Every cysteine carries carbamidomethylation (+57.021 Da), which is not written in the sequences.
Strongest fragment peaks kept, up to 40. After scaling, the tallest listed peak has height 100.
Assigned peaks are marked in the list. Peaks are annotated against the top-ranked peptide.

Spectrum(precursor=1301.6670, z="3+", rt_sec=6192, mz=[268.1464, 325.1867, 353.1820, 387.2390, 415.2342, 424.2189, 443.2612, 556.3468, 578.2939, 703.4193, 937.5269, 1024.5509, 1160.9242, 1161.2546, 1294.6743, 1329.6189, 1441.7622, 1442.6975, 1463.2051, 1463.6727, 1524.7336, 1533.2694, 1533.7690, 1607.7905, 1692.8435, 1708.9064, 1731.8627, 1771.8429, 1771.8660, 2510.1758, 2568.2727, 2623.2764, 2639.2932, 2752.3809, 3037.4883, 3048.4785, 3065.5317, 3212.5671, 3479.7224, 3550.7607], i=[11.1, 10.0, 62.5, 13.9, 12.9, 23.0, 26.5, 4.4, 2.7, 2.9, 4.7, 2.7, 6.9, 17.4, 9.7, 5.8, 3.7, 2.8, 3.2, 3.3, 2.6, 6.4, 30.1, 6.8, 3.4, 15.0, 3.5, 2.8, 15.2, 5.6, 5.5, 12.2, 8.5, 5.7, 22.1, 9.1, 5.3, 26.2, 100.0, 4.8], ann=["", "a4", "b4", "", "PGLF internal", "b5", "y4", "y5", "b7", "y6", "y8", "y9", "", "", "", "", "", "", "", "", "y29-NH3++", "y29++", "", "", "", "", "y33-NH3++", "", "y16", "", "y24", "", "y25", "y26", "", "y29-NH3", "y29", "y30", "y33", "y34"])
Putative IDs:
#1 AN[-17.0265]ALAPGLFPSELAAGLIGNRDPGTESFESPHFIPAQK, probability 0.35
Precursor neutral mass: 3901.979 Da

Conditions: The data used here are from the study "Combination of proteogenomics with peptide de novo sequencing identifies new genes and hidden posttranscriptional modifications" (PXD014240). The sample material stems from Sordaria macrospora. Experimental condition: strain: R19027 (wild type); genotype: wild type; genome: PRJNA391581; material: mycelium; time: 7 days; medium: BMM liquid medium; method: trypsin digestion, pH 8. Digest: trypsin.